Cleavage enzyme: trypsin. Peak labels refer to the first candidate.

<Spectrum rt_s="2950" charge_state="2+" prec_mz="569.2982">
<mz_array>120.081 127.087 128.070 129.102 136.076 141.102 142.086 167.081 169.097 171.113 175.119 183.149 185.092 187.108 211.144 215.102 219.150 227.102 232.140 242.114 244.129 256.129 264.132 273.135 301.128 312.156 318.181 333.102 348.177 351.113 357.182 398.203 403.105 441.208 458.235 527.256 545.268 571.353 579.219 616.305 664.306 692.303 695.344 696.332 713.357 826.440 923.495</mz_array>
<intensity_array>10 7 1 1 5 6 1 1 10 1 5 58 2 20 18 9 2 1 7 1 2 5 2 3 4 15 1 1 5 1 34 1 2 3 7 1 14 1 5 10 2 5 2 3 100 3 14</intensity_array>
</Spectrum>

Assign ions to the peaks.
* 175.119 = y1 +R
* 232.140 = y2 +G
* 458.235 = y4 +PE
* 545.268 = y5 +S
* 273.135 = y5(2+)
* 616.305 = y6 +A
* 713.357 = y7 +P
* 357.182 = y7(2+)
* 826.440 = y8 +I
* 923.495 = y9 +P
* 215.102 = b2 +DV
* 312.156 = b3 +P
* 441.208 = y4-NH3
* 527.256 = y5-H2O
* 264.132 = y5-H2O(2+)
* 695.344 = y7-H2O
* 696.332 = y7-NH3
* 348.177 = y7-H2O(2+)
* 187.108 = a2
* 141.102 = int PA-CO
* 167.081 = int SP-H2O
* 169.097 = int PA
* 183.149 = int PI-CO
* 185.092 = int SP
* 211.144 = int PI
* 227.102 = int PE
* 256.129 = int PAS

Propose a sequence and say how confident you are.
DVPIPASPEGR
Match probability: 99%

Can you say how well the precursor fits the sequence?
m/z (calc) = 569.2986; error = -0.7 ppm.

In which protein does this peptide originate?
Zn-dependent peptidase (GCM10007049_28900, A0A918UUJ1, Echinicola pacifica), residues 232 to 242.